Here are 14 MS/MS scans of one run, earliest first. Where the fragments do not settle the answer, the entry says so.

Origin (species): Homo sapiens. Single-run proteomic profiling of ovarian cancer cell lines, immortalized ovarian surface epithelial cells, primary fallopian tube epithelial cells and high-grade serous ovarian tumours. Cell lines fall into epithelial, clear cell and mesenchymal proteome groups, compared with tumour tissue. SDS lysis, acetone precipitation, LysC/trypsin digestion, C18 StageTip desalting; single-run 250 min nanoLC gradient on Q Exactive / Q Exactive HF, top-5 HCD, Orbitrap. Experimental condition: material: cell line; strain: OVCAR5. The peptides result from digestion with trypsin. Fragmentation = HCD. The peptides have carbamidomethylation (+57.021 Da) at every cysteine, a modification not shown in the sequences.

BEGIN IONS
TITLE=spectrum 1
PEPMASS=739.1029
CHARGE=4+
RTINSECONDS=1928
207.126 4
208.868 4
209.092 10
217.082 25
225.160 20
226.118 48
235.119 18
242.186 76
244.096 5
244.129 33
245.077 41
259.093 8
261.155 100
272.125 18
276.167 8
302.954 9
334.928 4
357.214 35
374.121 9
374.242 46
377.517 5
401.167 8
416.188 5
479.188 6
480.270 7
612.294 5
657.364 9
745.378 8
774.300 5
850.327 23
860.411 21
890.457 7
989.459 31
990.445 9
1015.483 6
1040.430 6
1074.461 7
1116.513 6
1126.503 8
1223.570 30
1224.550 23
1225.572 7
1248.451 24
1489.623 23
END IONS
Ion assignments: 261.155 [y2], 374.242 [y3], 745.378 [y6], 860.411 [y7], 989.459 [y8], 1126.503 [y9], 1223.570 [y10], 612.294 [y10(2+)], 242.186 [b2], 357.214 [b3], 1074.461 [b9], 1489.623 [b13], 244.129 [y2-17], 1225.572 [y21-18(2+)], 225.160 [b2-17], 235.119 [b4-17(2+)], 1224.550 [b21-17(2+)], 217.082 [int(DE-28)], 245.077 [int(DE)], 259.093 [int(EE)], 374.121 [int(DEE)], 416.188 [int(DSGR)], 479.188 [int(PHED)]
Sequence: LKDEETNEDSGRDLKPHEDQQDINK [90%]

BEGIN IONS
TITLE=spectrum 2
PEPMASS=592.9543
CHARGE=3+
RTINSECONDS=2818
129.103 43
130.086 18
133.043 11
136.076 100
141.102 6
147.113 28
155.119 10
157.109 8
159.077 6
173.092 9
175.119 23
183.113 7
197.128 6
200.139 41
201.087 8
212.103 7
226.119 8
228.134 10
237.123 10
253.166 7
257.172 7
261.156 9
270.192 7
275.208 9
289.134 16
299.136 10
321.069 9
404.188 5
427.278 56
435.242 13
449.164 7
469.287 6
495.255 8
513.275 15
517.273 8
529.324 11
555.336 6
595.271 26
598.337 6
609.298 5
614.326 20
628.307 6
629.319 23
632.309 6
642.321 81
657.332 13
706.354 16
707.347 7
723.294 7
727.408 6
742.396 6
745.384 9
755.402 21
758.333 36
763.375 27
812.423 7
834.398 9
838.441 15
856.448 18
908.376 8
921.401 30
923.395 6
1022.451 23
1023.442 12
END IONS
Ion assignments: 147.113 [y1], 261.156 [y2], 495.255 [y4], 609.298 [y5], 706.354 [y6], 763.375 [y7], 228.134 [b2], 657.332 [b6], 129.103 [y1-18], 130.086 [y1-17], 632.309 [b13-18(2+)], 200.139 [a2]
Sequence: NIGRDTPTSAGPNSFNK as its M+1 isotope [70%]; or N[+0.9840]IGRDTPTSAGPNSFNK [15%]
The 1 Da shift has two readings: isotope or deamidation.
Probably mixed in: LRENELTYYCCKK (3+, m/z 592.95): 270.192 [b2], 275.208 [y2], 435.242 [y3], 513.275 [b4], 595.271 [y4], 642.321 [b5], 755.402 [b6], 758.333 [y5], 856.448 [b7], 921.401 [y6]

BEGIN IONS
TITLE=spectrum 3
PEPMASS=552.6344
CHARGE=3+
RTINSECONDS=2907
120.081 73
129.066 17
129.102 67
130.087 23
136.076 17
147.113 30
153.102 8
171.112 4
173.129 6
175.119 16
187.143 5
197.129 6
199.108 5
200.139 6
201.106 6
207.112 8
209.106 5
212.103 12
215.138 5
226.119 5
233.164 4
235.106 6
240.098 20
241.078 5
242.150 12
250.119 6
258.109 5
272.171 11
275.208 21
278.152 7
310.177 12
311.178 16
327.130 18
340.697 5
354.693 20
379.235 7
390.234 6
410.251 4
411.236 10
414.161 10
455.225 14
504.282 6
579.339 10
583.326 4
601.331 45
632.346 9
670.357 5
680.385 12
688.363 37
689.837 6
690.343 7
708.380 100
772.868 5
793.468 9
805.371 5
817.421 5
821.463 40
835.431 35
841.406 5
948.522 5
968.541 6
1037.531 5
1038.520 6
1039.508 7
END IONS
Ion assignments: 147.113 [y1], 275.208 [y2], 390.234 [y3], 504.282 [y4], 601.331 [y5], 688.363 [y6], 835.431 [y7], 948.522 [y8], 579.339 [b5], 708.380 [b6], 354.693 [b6(2+)], 821.463 [b7], 411.236 [b7(2+)], 968.541 [b8], 129.102 [y1-18], 130.087 [y1-17], 670.357 [y6-18], 817.421 [y7-18], 680.385 [a6], 793.468 [a7], 187.143 [int(IT-28)], 197.129 [int(IT-18)], 207.112 [int(FS-28)], 212.103 [int(PN)], 215.138 [int(IT)], 235.106 [int(FS)], 327.130 [int(PND)], 414.161 [int(SPND)], 455.225 [int(PNDK)], 120.081 [immonium F]
Sequence: HRITAEIFSPNDKK [99%]

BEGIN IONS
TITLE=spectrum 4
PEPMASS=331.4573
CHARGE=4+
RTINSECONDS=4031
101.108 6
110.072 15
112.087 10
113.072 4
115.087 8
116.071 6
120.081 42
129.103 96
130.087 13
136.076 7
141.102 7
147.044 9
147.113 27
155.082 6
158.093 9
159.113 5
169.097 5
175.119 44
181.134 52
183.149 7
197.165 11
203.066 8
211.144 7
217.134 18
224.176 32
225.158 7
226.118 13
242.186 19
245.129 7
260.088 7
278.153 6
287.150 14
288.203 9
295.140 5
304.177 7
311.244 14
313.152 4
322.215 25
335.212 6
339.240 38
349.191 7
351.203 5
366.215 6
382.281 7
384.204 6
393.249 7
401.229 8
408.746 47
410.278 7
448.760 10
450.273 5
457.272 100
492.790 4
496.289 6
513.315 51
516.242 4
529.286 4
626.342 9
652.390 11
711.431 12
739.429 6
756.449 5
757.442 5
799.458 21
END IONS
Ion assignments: 175.119 [y1], 288.203 [y2], 513.315 [y4], 335.212 [y5(2+)], 408.746 [y6(2+)], 457.272 [y7(2+)], 492.790 [y8(2+)], 242.186 [b2], 339.240 [b3], 410.278 [b4], 158.093 [y1-17], 496.289 [y4-17], 652.390 [y5-17], 799.458 [y6-17], 448.760 [y7-17(2+)], 224.176 [b2-18], 225.158 [b2-17], 322.215 [b3-17], 393.249 [b4-17], 101.108 [a1], 311.244 [a3], 382.281 [a4], 141.102 [int(PA-28)], 169.097 [int(PA)], 183.149 [int(IP-28)], 211.144 [int(IP)], 217.134 [int(PF-28)], 226.118 [int(PQ)], 245.129 [int(PF)], 304.177 [int(FR)], 401.229 [int(PFR)], 529.286 [int(FRPQ)], 626.342 [int(PFRPQ)], 739.429 [int(PFRPQI)], 112.087 [immonium R-17], 120.081 [immonium F]
Sequence: KIPAPFRPQIR [99%]

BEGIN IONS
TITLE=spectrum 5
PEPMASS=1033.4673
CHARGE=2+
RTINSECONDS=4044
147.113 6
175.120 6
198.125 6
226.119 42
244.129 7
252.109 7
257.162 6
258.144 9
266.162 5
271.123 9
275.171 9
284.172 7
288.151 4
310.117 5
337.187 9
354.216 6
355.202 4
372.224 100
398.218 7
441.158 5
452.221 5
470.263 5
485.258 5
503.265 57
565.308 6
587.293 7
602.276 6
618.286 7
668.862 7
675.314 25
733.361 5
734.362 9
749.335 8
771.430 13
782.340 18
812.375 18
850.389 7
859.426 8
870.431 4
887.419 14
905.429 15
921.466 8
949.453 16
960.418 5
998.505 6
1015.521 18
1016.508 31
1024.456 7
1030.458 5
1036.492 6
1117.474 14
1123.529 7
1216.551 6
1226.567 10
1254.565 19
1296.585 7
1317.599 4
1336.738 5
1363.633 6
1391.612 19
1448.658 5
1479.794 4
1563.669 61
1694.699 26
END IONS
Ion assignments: 147.113 [y1], 275.171 [y2], 372.224 [y3], 503.265 [y4], 618.286 [y5], 675.314 [y6], 812.375 [y7], 1030.458 [y9], 1117.474 [y10], 1216.551 [y11], 1317.599 [y12], 288.151 [b2], 602.276 [b5], 749.335 [b6], 850.389 [b7], 949.453 [b8], 1036.492 [b9], 1123.529 [b10], 1254.565 [b11], 1391.612 [b12], 1448.658 [b13], 1563.669 [b14], 782.340 [b14(2+)], 1694.699 [b15], 960.418 [b17(2+)], 257.162 [y2-18], 258.144 [y2-17], 354.216 [y3-18], 355.202 [y3-17], 485.258 [y4-18], 271.123 [b2-17], 921.466 [a8], 1226.567 [a11], 1363.633 [a12], 1024.456 [p-18(2+)], 198.125 [int(PQ-28)], 226.119 [int(PQ)], 310.117 [int(HGD)], 441.158 [int(MHGD)]
Sequence: MREANFTVSSMHGDMPQK [99%]

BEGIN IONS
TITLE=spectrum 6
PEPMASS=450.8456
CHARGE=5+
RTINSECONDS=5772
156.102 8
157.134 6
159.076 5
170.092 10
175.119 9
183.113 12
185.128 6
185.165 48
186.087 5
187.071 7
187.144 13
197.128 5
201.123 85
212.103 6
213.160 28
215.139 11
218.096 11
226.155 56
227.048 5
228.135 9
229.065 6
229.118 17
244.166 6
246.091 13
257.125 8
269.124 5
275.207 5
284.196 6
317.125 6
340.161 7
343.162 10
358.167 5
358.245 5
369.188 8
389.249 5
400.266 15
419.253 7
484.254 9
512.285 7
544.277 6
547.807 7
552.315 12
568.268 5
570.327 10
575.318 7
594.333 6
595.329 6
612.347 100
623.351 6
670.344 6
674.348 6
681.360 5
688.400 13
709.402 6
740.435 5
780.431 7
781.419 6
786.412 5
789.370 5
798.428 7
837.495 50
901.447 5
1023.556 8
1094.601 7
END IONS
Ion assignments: 244.166 [y2], 400.266 [y3], 612.347 [y5], 740.435 [y6], 837.495 [y7], 419.253 [y7(2+)], 1023.556 [y9], 512.285 [y9(2+)], 1094.601 [y10], 547.807 [y10(2+)], 670.344 [y12(2+)], 213.160 [b2], 284.196 [b3], 570.327 [b6], 798.428 [b8], 226.155 [y2-18], 594.333 [y5-18], 595.329 [y5-17], 552.315 [b6-18], 780.431 [b8-18], 781.419 [b8-17], 185.165 [a2], 157.134 [int(LA-28)], 159.076 [int(GE-28)], 185.128 [int(LA)], 186.087 [int(GQ)], 187.071 [int(GE)], 187.144 [int(TL-28)], 197.128 [int(TL-18)], 201.123 [int(LD-28)], 215.139 [int(TL)], 218.096 [int(NM-28)], 228.135 [int(IN)], 229.118 [int(LD)], 246.091 [int(NM)], 257.125 [int(AGQ)], 317.125 [int(NMA)], 343.162 [int(DIN)], 369.188 [int(PDR)]
Sequence: VLAGQTLDINMAGEPKPDRPK [99%]

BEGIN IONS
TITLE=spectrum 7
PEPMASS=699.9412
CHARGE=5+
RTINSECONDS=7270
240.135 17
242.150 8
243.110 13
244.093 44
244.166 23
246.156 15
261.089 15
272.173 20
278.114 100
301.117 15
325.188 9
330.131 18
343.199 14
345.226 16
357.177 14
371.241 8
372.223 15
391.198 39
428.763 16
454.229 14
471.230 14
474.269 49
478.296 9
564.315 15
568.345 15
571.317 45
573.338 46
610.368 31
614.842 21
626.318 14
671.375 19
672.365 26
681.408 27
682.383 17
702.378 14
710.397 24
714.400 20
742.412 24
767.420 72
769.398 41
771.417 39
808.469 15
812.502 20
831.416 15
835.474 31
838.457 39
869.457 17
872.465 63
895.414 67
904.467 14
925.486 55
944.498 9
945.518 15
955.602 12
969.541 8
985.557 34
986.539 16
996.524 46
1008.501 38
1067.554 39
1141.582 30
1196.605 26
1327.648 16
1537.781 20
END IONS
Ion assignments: 246.156 [y2], 345.226 [y3], 474.269 [y4], 573.338 [y5], 710.397 [y6], 767.420 [y7], 838.457 [y8], 925.486 [y9], 996.524 [y10], 1067.554 [y11], 1196.605 [y12], 1327.648 [y13], 1537.781 [y15], 769.398 [y15(2+)], 243.110 [int(GAN)], 301.117 [int(NEG)], 357.177 [int(LNE)], 471.230 [int(PLME)]
Sequence: VLLNEGANIEDHNENGHTPLMEAASAGHVEVAR as its M+1 isotope [70%]; or VLLNEGANIEDHNEN[+0.9840]GHTPLMEAASAGHVEVAR [15%]

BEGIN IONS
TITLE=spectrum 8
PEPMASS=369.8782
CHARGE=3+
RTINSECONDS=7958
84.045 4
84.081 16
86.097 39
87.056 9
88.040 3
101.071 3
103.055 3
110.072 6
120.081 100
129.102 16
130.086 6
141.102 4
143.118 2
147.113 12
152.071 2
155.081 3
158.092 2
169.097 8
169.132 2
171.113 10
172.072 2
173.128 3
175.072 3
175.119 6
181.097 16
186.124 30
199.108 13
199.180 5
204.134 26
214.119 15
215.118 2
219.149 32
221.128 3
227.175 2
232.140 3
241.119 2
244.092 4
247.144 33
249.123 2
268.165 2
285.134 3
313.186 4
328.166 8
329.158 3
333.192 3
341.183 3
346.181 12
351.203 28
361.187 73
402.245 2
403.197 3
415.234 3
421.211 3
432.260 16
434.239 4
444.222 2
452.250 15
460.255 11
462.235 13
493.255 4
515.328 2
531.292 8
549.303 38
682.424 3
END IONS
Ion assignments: 147.113 [y1], 204.134 [y2], 351.203 [y3], 452.250 [y4], 549.303 [y5], 247.144 [b2], 361.187 [b3], 460.255 [b4], 129.102 [y1-18], 130.086 [y1-17], 186.124 [y2-18], 434.239 [y4-18], 531.292 [y5-18], 219.149 [a2], 333.192 [a3], 432.260 [a4], 171.113 [int(PT-28)], 181.097 [int(PT-18)], 199.108 [int(PT)], 214.119 [int(VN)], 221.128 [int(TF-28)], 249.123 [int(TF)], 313.186 [int(VNV)], 403.197 [int(PTFG)], 84.081 [immonium K-17], 87.056 [immonium N], 120.081 [immonium F]
Sequence: FVNVVPTFGK [99%]

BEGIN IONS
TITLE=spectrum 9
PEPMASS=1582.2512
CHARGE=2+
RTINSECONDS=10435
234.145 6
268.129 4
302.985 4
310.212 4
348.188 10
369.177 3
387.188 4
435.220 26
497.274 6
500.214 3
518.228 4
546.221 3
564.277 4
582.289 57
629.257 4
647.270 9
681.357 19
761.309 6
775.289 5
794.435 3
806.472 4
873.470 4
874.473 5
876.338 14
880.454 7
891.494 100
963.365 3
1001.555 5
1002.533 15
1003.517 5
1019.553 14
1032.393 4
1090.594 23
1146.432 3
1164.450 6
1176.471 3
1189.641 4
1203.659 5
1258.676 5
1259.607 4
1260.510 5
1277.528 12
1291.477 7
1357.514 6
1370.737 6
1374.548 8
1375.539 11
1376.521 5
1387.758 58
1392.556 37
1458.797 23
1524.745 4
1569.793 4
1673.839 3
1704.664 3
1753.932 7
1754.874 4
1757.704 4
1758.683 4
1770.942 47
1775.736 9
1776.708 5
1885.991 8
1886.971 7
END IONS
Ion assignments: 234.145 [y2], 348.188 [y3], 435.220 [y4], 582.289 [y5], 681.357 [y6], 794.435 [y7], 891.494 [y8], 1019.553 [y9], 1090.594 [y10], 1387.758 [y13], 1458.797 [y14], 1770.942 [y17], 387.188 [b4], 518.228 [b5], 647.270 [b6], 761.309 [b7], 876.338 [b8], 963.365 [b9], 1164.450 [b11], 1277.528 [b12], 1392.556 [b13], 1775.736 [b17], 564.277 [y5-18], 874.473 [y8-17], 1002.533 [y9-17], 1370.737 [y13-17], 1753.932 [y17-17], 268.129 [b3-18], 369.177 [b4-18], 500.214 [b5-18], 629.257 [b6-18], 1032.393 [b10-18], 1146.432 [b11-18], 1260.510 [b12-17], 1374.548 [b13-18], 1375.539 [b13-17], 310.212 [int(PLV)], 497.274 [int(PSLAQ)], 546.221 [int(PSTME)]
Sequence: TPSTMENDSSNLDPSQAPSLAQPLVFSNSK as its M+1 isotope [90%]

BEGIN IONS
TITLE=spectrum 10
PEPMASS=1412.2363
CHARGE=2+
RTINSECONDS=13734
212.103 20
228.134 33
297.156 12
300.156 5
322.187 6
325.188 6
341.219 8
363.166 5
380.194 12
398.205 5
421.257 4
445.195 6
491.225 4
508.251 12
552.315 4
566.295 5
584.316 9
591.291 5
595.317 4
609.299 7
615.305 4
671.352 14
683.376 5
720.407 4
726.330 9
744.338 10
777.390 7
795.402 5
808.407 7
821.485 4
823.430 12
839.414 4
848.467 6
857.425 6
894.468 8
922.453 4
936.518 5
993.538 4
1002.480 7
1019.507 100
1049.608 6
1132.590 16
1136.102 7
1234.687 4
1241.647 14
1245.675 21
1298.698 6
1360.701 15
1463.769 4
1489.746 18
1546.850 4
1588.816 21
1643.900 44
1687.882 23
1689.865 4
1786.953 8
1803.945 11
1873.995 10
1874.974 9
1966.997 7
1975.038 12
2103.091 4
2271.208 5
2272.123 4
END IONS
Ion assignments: 322.187 [y2], 421.257 [y3], 584.316 [y4], 671.352 [y5], 808.407 [y6], 922.453 [y7], 1019.507 [y8], 1132.590 [y9], 1245.675 [y10], 1360.701 [y11], 1489.746 [y12], 1588.816 [y13], 1687.882 [y14], 1786.953 [y15], 1873.995 [y16], 1975.038 [y17], 2103.091 [y18], 1136.102 [y20(2+)], 1241.647 [y22(2+)], 228.134 [b2], 341.219 [b3], 552.315 [b5], 720.407 [b7], 848.467 [b8], 1234.687 [b12], 1002.480 [y8-17], 212.103 [int(PN)], 297.156 [int(PAQ)], 325.188 [int(NIP)], 380.194 [int(PNPA)], 398.205 [int(PAQT)], 508.251 [int(PNPAQ)], 609.299 [int(PNPAQT)]
Sequence: LNIPNPAQTSVVVEDLLPNHSYVFR as its M+1 isotope [90%]

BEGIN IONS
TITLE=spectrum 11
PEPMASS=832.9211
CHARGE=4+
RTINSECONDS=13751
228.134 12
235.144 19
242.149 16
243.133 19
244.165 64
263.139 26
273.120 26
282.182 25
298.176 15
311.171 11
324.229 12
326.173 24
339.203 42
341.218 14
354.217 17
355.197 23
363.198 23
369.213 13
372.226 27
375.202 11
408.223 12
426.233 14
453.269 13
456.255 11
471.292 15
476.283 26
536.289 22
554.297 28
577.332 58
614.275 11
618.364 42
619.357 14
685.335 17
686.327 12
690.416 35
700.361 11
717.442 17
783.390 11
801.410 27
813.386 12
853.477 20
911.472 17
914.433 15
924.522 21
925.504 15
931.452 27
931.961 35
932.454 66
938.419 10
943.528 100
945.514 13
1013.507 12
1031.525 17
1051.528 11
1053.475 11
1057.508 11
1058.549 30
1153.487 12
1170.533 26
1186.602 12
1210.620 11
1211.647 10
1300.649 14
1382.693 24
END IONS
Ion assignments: 244.165 [y2], 372.226 [y3], 471.292 [y4], 618.364 [y5], 717.442 [y6], 943.528 [y8], 1058.549 [y9], 1186.602 [y10], 1300.649 [y11], 1057.508 [y18(2+)], 242.149 [b3], 801.410 [b9], 932.454 [b10], 1031.525 [b11], 355.197 [y3-17], 925.504 [y8-18], 311.171 [b4-18], 783.390 [b9-18], 914.433 [b10-18], 1013.507 [b11-18], 282.182 [int(LAP)], 326.173 [int(PEV)], 339.203 [int(PLQ)], 375.202 [int(FVQ)], 426.233 [int(PLQS)], 700.361 [int(PEVFVQ)]
Sequence: VAASASLSNMVLAPLQSMQ[+0.9840]QNQDPEVFVQPK [30%]; or VAASASLSNMVLAPLQ[+0.9840]SMQQNQDPEVFVQPK [30%]; or VAASASLSNMVLAPLQSMQQ[+0.9840]NQDPEVFVQPK [25%]
The peaks do not settle the modification site.

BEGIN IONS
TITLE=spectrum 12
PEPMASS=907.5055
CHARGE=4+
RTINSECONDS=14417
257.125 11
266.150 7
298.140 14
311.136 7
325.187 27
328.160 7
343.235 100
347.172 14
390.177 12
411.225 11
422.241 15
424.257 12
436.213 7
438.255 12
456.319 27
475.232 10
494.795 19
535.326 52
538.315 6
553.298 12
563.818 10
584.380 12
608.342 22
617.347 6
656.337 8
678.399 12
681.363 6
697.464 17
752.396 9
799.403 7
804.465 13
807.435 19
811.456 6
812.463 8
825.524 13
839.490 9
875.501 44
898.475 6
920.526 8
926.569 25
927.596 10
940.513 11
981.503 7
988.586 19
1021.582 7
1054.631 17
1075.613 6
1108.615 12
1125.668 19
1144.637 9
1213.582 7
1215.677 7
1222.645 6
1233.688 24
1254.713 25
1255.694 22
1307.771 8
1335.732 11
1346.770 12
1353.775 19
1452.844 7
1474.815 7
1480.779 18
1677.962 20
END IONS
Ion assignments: 343.235 [y3], 456.319 [y4], 584.380 [y5], 697.464 [y6], 825.524 [y7], 926.569 [y8], 1054.631 [y9], 1125.668 [y10], 1254.713 [y11], 1353.775 [y12], 1452.844 [y13], 1677.962 [y15], 839.490 [y15(2+)], 535.326 [b6], 804.465 [b9], 875.501 [b10], 988.586 [b11], 1075.613 [b12], 1233.688 [b14], 1346.770 [b15], 1474.815 [b16], 1144.637 [b13-18], 1215.677 [b14-18], 257.125 [int(QQ)], 266.150 [int(PPA)], 325.187 [int(PQV)], 328.160 [int(AQQ)], 347.172 [int(QFA)], 422.241 [int(PPAGV)], 424.257 [int(PQVV)], 475.232 [int(QFAQ)], 553.298 [int(PQVVE)]
Sequence: LPPAGVPTAALSSALQFAQQPQVVEAQTQLQIPVK as its M+1 isotope [85%]

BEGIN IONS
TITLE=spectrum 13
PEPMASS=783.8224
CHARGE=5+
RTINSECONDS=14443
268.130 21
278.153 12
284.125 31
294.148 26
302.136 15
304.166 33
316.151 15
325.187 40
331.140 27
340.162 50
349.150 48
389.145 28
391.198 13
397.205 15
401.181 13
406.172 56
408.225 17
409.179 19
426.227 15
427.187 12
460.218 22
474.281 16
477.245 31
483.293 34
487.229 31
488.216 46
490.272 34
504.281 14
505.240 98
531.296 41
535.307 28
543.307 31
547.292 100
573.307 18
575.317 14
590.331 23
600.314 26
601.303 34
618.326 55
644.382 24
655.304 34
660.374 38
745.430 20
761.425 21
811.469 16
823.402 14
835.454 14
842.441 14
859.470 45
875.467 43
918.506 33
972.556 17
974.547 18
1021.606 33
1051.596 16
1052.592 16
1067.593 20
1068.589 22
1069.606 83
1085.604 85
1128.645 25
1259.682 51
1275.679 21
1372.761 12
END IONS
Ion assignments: 278.153 [y2], 474.281 [y4], 531.296 [y5], 644.382 [y6], 745.430 [y7], 859.470 [y8], 972.556 [y9], 1069.606 [y10], 535.307 [y10(2+)], 349.150 [b3], 406.172 [b4], 505.240 [b5], 618.326 [b6], 842.441 [y8-17], 1051.596 [y10-18], 1052.592 [y10-17], 331.140 [b3-18], 389.145 [b4-17], 487.229 [b5-18], 488.216 [b5-17], 600.314 [b6-18], 601.303 [b6-17], 477.245 [a5], 590.331 [a6], 284.125 [int(DVS-18)], 302.136 [int(DVS)], 304.166 [int(FGV)], 316.151 [int(SID)], 325.187 [int(PLN)], 340.162 [int(PNQ)], 391.198 [int(SFGV)], 655.304 [int(PNQSID)]
Sequence: NSFGVIPSTPLAIHTPLM[+15.9949]PNQSIDVSLPLNTLGPVMK [80%]; or NSFGVIPSTPLAIHTPLMPNQSIDVSLPLNTLGPVM[+15.9949]K [5%]
The peaks do not settle the modification site.

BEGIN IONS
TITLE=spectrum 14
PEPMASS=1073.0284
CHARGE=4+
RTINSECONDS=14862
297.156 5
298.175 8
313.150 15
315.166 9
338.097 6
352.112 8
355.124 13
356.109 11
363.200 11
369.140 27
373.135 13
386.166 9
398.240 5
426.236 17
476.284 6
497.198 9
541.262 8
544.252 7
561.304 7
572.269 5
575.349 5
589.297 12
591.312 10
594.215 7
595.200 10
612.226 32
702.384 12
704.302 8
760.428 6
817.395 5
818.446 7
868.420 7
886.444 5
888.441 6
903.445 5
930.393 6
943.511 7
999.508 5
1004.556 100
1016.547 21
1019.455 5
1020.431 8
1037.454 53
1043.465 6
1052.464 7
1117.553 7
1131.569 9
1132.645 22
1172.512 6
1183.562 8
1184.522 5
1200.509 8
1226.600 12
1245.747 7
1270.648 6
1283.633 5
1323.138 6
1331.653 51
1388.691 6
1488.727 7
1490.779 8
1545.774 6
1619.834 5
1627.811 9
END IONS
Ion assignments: 363.200 [y3], 476.284 [y4], 575.349 [y5], 760.428 [y7], 1004.556 [y9], 1132.645 [y10], 1245.747 [y11], 1619.834 [y14], 1117.553 [y19(2+)], 1226.600 [y21(2+)], 1331.653 [y23(2+)], 1488.727 [y26(2+)], 369.140 [b3], 497.198 [b4], 612.226 [b5], 1037.454 [b9], 1200.509 [b10], 1323.138 [y23-17(2+)], 352.112 [b3-17], 594.215 [b5-18], 595.200 [b5-17], 1019.455 [b9-18], 1020.431 [b9-17], 1172.512 [a10], 297.156 [int(ISN-18)], 298.175 [int(PLS)], 313.150 [int(PTN)], 315.166 [int(ISN)], 355.124 [int(EQD-18)], 373.135 [int(EQD)], 386.166 [int(QEQ)], 398.240 [int(GQVI)], 426.236 [int(PTNL)], 589.297 [int(PTNLY)], 702.384 [int(PTNLYI)]
Sequence: [-17.0265]-QQEQDPTNLYISNLPLSMDEQELENMLKPFGQVISTR [90%]